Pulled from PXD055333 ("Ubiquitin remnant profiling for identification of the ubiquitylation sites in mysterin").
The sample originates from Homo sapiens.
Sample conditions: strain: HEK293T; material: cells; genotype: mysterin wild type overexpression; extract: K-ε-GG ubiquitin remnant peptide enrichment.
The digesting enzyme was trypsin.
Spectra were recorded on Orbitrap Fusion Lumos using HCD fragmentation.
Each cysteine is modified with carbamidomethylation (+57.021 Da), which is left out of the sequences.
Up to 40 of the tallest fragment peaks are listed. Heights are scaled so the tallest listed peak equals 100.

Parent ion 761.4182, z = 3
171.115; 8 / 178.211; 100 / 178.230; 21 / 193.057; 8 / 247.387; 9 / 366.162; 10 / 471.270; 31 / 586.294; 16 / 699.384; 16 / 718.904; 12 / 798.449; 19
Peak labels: [(471.270, "y4"), (586.294, "y5"), (699.384, "y6"), (798.449, "y7")]
Proposed sequence: DPYALDLIDK(gg)LLVLDPAQR, 60%; or anything else, 40%